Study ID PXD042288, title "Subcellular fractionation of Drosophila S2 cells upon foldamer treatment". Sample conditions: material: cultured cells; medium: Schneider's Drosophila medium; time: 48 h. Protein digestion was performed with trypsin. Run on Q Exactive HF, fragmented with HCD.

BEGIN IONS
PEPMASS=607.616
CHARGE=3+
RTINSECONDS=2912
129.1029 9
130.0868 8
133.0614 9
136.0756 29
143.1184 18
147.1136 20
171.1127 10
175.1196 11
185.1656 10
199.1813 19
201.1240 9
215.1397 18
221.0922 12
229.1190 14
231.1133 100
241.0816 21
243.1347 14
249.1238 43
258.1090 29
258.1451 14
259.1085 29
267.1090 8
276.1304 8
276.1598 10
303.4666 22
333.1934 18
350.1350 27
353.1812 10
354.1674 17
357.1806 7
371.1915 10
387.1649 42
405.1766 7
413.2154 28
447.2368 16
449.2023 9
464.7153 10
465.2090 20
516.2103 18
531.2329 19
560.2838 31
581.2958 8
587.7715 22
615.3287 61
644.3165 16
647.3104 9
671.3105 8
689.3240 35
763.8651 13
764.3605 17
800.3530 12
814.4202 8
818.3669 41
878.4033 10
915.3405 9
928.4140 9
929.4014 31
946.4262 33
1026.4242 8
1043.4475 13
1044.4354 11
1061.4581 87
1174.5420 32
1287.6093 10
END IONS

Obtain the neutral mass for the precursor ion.
Taking the proton mass 1.00728 off the m/z and then multiplying by 3 gives 1819.826 Da.

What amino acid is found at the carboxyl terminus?
The residue is lysine (K).

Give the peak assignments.
147.1136	y1 +K
276.1598	y2 +E
413.2154	y3 +H
560.2838	y4 +F
689.3240	y5 +E
818.3669	y6 +E
946.4262	y7 +Q
1061.4581	y8 +D
531.2329	y8²⁺
1174.5420	y9 +L
587.7715	y9²⁺
1287.6093	y10 +L
644.3165	y10²⁺
405.1766	b3 +EFQ
647.3104	b5 +EL
129.1029	y1-H2O
130.0868	y1-NH3
258.1451	y2-H2O
671.3105	y5-H2O
800.3530	y6-H2O
928.4140	y7-H2O
929.4014	y7-NH3
464.7153	y7-H2O²⁺
465.2090	y7-NH3²⁺
1043.4475	y8-H2O
1044.4354	y8-NH3
763.8651	y12-H2O²⁺
764.3605	y12-NH3²⁺
259.1085	b2-H2O
387.1649	b3-H2O
516.2103	b4-H2O
249.1238	a2
201.1240	int(LD-CO)
215.1397	int(EL-CO)
229.1190	int(LD)
243.1347	int(EL)
258.1090	int(QE)
267.1090	int(HE)
353.1812	int(QEL-H2O)
357.1806	int(LDQ)
371.1915	int(QEL)

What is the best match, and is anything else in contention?
EFQELLDQEEFHEK
How sure: firm

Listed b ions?
b3 and b5.

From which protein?
tRNA N(3)-methylcytidine methyltransferase (Dmel\CG34195, A1ZAY5), residues 70 to 83.

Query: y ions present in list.
y1, y2, y3, y4, y5, y6, y7, y8, y9 and y10.